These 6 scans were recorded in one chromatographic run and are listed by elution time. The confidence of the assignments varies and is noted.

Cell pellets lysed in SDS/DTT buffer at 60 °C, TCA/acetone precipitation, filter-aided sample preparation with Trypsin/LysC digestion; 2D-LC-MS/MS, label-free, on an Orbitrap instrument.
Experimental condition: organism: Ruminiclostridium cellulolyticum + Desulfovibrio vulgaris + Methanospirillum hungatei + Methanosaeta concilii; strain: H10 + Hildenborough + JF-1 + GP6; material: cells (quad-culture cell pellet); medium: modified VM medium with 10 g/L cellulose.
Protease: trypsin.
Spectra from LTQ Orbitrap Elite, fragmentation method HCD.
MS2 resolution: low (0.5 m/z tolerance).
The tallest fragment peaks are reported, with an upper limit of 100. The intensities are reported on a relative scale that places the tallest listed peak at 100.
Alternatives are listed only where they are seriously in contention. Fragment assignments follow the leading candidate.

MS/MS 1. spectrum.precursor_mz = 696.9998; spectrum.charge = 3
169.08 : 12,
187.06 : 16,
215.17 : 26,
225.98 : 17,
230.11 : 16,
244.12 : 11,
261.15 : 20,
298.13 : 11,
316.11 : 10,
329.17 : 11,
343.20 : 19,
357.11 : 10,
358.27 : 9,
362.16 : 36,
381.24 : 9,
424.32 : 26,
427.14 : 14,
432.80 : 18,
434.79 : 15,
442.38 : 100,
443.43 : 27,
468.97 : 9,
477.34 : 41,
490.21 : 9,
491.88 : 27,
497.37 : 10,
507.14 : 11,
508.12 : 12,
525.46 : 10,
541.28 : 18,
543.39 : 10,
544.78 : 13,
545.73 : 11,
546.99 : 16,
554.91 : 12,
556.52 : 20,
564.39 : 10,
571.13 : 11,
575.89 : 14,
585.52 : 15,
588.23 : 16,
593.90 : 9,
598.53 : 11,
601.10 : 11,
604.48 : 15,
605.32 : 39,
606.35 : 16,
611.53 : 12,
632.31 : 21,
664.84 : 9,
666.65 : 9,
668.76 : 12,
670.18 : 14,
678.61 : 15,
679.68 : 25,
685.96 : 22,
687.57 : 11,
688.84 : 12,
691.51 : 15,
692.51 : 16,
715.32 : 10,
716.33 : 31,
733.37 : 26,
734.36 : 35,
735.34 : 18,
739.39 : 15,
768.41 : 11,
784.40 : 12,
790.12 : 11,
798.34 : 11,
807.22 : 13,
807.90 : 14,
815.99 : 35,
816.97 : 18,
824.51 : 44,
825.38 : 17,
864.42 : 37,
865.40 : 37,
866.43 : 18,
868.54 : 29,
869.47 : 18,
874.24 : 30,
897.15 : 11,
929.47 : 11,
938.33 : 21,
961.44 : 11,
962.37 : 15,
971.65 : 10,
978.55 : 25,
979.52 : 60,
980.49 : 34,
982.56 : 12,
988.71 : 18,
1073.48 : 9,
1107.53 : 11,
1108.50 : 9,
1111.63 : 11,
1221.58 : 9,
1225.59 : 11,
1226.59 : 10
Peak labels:
- 261.15: y2 +NK
- 362.16: y3 +T
- 477.34: y4 +D
- 605.32: y5 +Q
- 733.37: y6 +Q
- 864.42: y7 +M
- 978.55: y8 +N
- 1107.53: y9 +Q(deam)
- 1221.58: y10 +N
- 611.53: y10^2
- 824.51: y14^2
- 874.24: y15^2 +V
- 988.71: y17^2 +TK
- 215.17: b2 +IT
- 343.20: b3 +K
- 442.38: b4 +V
- 739.39: b7 +PAE
- 868.54: b8 +E
- 434.79: b8^2
- 982.56: b9 +N
- 491.88: b9^2
- 1111.63: b10 +Q(deam)
- 556.52: b10^2
- 1225.59: b11 +N
- 244.12: y2-NH3
- 715.32: y6-H2O
- 716.33: y6-NH3
- 961.44: y8-NH3
- 979.52: y17-H2O^2
- 424.32: b4-H2O
- 443.43: b4 13C
- 606.35: y5 13C
- 869.47: b8 13C
- 1108.50: y9 13C
- 1226.59: b11 13C
Ranked matches:
* ITKVPAEENQ(deam)NMQQDTNK	weak, 50%
* ITKVPAEENQN(deam)MQQDTNK	weak, 50%
Same sequence; the site is what is uncertain.
Organism: Ruminiclostridium cellulolyticum | Precursor neutral mass: 2087.978 Da

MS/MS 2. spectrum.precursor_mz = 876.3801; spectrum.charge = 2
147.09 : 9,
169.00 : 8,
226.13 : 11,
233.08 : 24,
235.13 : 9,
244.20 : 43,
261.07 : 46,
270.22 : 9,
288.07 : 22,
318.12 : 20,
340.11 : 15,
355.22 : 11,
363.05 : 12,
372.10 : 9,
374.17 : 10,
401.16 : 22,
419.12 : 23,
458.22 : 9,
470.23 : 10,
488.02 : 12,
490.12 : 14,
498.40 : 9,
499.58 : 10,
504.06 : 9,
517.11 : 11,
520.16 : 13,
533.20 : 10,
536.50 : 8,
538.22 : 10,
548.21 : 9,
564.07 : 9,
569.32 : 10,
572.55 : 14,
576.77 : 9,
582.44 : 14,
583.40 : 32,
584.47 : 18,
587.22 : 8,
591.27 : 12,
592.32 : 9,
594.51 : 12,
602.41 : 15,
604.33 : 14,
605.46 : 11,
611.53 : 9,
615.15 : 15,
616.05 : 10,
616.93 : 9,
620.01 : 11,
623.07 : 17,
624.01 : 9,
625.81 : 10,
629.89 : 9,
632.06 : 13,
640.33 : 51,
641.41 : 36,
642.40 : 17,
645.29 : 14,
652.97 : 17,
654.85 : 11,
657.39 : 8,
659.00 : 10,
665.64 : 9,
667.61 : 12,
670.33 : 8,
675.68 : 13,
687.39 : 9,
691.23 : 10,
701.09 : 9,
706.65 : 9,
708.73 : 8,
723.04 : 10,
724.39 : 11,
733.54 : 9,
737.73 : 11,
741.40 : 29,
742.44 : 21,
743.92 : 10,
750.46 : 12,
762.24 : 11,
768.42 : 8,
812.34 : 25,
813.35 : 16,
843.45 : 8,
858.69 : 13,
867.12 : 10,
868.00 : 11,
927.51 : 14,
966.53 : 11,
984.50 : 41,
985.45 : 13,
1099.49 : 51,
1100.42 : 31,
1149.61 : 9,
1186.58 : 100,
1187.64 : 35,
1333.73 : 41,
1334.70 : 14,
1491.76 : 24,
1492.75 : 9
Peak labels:
- 147.09: y1 +K
- 244.20: y2 +P
- 372.10: y3 +Q
- 583.40: y6 +PGG
- 640.33: y7 +G
- 741.40: y8 +T
- 812.34: y9 +A
- 927.51: y10 +N(deam)
- 984.50: y11 +G
- 1099.49: y12 +D
- 1186.58: y13 +S
- 1333.73: y14 +F
- 1491.76: y16 +GT
- 261.07: b2 +ME
- 318.12: b3 +G
- 419.12: b4 +T
- 768.42: b7 +FSD
- 226.13: y2-H2O
- 355.22: y3-NH3
- 724.39: y8-NH3
- 401.16: b4-H2O
- 548.21: b5-H2O
- 233.08: a2
- 538.22: a5
- 813.35: y9 13C
- 985.45: y11 13C
- 1100.42: y12 13C
- 1187.64: y13 13C
- 1334.70: y14 13C
- 1492.75: y16 13C
Ranked matches:
* MEGTFSDGN(deam)ATGPGGQPK	weak, 55%
* MEGTFSDGNATGPGGQ(deam)PK	very weak, 35%
* something else	very weak, 10%
Same sequence; the site is what is uncertain.
Organism: Ruminiclostridium cellulolyticum | Precursor neutral mass: 1750.746 Da

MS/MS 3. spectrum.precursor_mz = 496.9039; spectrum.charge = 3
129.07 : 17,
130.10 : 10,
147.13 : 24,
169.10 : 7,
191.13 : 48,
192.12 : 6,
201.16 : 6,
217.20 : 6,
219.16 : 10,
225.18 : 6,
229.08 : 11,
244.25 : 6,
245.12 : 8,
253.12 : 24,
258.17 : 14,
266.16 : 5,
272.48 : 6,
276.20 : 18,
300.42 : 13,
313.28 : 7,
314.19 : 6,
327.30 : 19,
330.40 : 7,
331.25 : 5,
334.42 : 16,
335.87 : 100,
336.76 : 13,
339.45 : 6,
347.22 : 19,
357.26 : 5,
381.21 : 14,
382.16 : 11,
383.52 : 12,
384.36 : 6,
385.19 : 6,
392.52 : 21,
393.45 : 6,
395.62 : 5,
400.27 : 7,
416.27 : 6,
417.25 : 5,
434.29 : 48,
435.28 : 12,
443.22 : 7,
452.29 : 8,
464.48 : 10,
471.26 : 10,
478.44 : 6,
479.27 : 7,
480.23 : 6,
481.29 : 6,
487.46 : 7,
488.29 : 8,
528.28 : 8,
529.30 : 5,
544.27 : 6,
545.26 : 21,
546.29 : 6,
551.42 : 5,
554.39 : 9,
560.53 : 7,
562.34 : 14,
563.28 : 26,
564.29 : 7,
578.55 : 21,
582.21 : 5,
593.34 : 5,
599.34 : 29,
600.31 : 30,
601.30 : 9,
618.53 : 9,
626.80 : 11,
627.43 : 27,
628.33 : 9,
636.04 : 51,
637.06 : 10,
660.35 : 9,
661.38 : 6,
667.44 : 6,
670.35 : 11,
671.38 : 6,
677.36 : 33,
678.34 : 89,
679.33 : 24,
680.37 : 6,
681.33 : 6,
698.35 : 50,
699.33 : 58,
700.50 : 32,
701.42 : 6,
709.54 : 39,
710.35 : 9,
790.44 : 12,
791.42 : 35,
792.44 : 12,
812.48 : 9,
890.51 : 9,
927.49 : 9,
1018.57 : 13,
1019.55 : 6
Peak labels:
- 147.13: y1 +K
- 276.20: y2 +E
- 347.22: y3 +A
- 434.29: y4 +S
- 563.28: y5 +Q(deam)
- 678.34: y6 +D
- 791.42: y7 +L
- 890.51: y8 +V
- 1018.57: y9 +Q
- 578.55: y10^2 +H
- 636.04: y11^2 +D
- 709.54: y12^2 +F
- 219.16: b2 +AF
- 471.26: b4 +DH
- 599.34: b5 +Q
- 300.42: b5^2
- 698.35: b6 +V
- 528.28: b9^2 +LDQ(deam)
- 258.17: y2-H2O
- 416.27: y4-H2O
- 545.26: y5-H2O
- 660.35: y6-H2O
- 201.16: b2-H2O
- 191.13: a2
- 443.22: a4
- 435.28: y4 13C
- 564.29: y5 13C
- 679.33: y6 13C
- 792.44: y7 13C
- 1019.55: y9 13C
Ranked matches:
* AFDHQVLDQ(deam)SAEK	weak, 55%
* AFDHQ(deam)VLDQSAEK	very weak, 30%
* something else	very weak, 15%
Same sequence; the site is what is uncertain.
Organism: Ruminiclostridium cellulolyticum | Precursor neutral mass: 1487.690 Da

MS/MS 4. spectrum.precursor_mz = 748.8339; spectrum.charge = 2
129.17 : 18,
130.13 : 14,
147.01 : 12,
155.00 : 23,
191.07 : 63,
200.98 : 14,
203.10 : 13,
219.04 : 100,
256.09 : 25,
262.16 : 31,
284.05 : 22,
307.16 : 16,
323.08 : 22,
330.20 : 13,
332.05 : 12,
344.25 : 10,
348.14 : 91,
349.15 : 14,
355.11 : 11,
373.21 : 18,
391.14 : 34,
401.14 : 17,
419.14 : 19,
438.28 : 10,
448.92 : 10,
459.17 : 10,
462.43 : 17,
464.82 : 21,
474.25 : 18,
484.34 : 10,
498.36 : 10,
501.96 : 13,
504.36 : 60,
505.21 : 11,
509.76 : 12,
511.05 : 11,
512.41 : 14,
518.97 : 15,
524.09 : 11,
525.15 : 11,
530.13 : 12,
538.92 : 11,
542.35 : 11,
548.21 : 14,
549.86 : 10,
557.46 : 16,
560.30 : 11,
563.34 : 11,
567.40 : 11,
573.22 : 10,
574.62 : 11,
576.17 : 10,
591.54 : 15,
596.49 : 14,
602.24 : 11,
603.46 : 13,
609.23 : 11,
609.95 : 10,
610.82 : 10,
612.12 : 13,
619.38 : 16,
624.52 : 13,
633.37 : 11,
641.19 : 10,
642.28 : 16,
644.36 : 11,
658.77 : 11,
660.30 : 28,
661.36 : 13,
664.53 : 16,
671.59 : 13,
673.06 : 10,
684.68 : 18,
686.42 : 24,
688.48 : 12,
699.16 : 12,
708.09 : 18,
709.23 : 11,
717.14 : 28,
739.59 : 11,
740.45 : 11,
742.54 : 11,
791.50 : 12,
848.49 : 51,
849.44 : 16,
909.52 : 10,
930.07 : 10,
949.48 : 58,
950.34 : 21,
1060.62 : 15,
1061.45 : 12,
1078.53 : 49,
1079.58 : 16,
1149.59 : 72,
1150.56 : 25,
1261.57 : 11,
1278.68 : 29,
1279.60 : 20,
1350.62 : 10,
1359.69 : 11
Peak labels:
- 147.01: y1 +K
- 262.16: y2 +D
- 391.14: y3 +E
- 504.36: y4 +I
- 603.46: y5 +V
- 660.30: y6 +G
- 791.50: y7 +M
- 848.49: y8 +G
- 949.48: y9 +T
- 1078.53: y10 +E
- 1149.59: y11 +A
- 1278.68: y12 +Q(deam)
- 219.04: b2 +M(ox)A
- 348.14: b3 +Q(deam)
- 419.14: b4 +A
- 548.21: b5 +E
- 1350.62: b13
- 129.17: y1-H2O
- 373.21: y3-H2O
- 1261.57: y12-NH3
- 330.20: b3-H2O
- 401.14: b4-H2O
- 530.13: b5-H2O
- 191.07: a2
- 505.21: y4 13C
- 661.36: y6 13C
- 849.44: y8 13C
- 950.34: y9 13C
- 1079.58: y10 13C
- 1150.56: y11 13C
- 1279.60: y12 13C
Ranked matches:
* M(ox)AQ(deam)AETGMGVIEDK	very strong, 99%
Cleavages seen: 12 of 13 | Organism: Ruminiclostridium cellulolyticum | Precursor neutral mass: 1495.653 Da

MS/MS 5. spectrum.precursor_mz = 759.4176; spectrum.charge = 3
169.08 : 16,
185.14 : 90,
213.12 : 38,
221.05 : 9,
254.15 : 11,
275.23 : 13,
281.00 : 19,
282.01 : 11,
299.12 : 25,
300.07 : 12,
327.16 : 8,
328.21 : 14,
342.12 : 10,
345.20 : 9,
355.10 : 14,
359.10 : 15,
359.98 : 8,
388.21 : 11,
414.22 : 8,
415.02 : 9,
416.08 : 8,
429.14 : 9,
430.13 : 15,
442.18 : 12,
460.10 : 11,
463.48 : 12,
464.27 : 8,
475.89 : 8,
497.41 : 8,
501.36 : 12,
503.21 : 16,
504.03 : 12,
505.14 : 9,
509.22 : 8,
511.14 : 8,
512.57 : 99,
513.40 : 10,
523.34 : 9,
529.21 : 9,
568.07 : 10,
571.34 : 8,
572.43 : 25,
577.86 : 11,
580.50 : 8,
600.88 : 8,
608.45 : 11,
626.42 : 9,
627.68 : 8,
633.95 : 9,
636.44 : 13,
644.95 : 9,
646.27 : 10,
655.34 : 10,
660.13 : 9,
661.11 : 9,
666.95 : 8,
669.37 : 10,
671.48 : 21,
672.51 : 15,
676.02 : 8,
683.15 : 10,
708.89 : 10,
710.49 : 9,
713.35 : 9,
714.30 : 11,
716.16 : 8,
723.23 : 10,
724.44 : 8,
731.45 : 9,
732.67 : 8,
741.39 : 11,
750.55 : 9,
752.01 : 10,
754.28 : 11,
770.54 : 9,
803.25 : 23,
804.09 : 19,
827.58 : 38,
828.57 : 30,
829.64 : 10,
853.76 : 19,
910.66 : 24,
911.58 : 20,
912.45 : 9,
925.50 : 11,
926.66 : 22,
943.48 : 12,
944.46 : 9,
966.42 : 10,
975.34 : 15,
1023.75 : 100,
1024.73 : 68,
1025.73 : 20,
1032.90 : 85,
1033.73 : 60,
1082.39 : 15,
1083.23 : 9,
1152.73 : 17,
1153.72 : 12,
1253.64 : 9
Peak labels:
- 275.23: y2 +KK
- 388.21: y3 +I
- 501.36: y4 +I
- 572.43: y5 +A
- 671.48: y6 +V
- 770.54: y7 +V
- 827.58: y8 +G
- 926.66: y9 +V
- 1023.75: y10 +P
- 512.57: y10^2
- 1152.73: y11 +E
- 708.89: y13^2 +TY
- 853.76: y16^2 +TST
- 910.66: y17^2 +N
- 975.34: y18^2 +Q(deam)
- 1032.90: y19^2 +D
- 213.12: b2 +LV
- 328.21: b3 +D
- 571.34: b5 +Q(deam)N
- 1253.64: b11
- 676.02: b12^2 +P
- 655.34: b6-NH3
- 741.39: b7-H2O
- 943.48: b9-H2O
- 185.14: a2
- 803.25: y15^2 or b15^2
- 1024.73: y10 13C
- 1153.72: y11 13C
Ranked matches:
* LVDQ(deam)NTSTTYEPVGVVAIIKK	moderate, 65%
* LVDQN(deam)TSTTYEPVGVVAIIKK	very weak, 30%
Same sequence; the site is what is uncertain.
Organism: Ruminiclostridium cellulolyticum | Precursor neutral mass: 2275.231 Da

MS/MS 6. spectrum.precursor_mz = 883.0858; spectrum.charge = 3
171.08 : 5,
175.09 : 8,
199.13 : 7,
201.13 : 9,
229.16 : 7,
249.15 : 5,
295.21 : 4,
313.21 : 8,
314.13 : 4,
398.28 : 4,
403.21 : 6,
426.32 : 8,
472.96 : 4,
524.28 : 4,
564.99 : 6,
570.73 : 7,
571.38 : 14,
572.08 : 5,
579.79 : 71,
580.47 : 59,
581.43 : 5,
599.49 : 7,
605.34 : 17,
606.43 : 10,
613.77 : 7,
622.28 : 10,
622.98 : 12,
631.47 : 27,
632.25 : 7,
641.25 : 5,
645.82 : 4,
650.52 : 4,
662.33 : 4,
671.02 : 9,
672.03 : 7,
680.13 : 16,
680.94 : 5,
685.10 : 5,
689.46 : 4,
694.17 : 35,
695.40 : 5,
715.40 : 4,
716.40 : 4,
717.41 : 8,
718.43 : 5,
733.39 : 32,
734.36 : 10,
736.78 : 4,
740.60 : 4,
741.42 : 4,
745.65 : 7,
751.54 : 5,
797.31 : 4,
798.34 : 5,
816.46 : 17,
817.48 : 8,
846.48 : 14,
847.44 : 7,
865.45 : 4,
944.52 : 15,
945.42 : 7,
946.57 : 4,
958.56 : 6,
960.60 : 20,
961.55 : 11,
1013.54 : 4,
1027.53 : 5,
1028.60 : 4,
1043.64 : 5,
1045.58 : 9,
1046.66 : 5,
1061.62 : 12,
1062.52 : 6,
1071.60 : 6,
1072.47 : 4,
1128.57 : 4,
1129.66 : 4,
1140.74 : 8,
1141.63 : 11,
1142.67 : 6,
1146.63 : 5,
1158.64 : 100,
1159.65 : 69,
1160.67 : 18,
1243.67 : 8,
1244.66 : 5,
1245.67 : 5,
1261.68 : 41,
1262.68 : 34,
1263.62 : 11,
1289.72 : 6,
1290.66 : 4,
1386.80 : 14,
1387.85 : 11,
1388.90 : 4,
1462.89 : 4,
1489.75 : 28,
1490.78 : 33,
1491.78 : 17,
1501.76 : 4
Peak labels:
- 175.09: y1 +R
- 403.21: y3 +ID
- 605.34: y5 +SD
- 733.39: y6 +Q
- 846.48: y7 +I
- 960.60: y8 +N
- 1061.62: y9 +T
- 1158.64: y10 +P
- 579.79: y10^2
- 1289.72: y11 +M
- 1386.80: y12 +P
- 694.17: y12^2
- 1501.76: y13 +D
- 751.54: y13^2
- 249.15: b2 +FT
- 580.47: b4 +LW(diox)
- 717.41: b5 +H
- 816.46: b6 +V
- 944.52: b7 +Q
- 1045.58: b8 +T
- 1146.63: b9 +T
- 1261.68: b10 +D
- 631.47: b10^2
- 680.13: b11^2 +P
- 1489.75: b12 +M
- 745.65: b12^2
- 715.40: y6-H2O
- 1043.64: y9-H2O
- 1141.63: y10-NH3
- 1027.53: b8-H2O
- 1128.57: b9-H2O
- 1243.67: b10-H2O
- 671.02: b11-H2O^2
- 581.43: b4 13C
- 734.36: y6 13C
- 817.48: b6 13C
- 847.44: y7 13C
- 945.42: b7 13C
- 961.55: y8 13C
- 1046.66: b8 13C
- 1062.52: y9 13C
- 1142.67: y10-NH3 13C
- 1159.65: y10 13C
- 1262.68: b10 13C
- 1290.66: y11 13C
- 1387.85: y12 13C
Ranked matches:
* FTLW(diox)HVQTTDPMPTNIQSDIDR	strong, 85%
* something else	very weak, 15%
Cleavages seen: 17 of 21 | Organism: Ruminiclostridium cellulolyticum | Precursor neutral mass: 2646.236 Da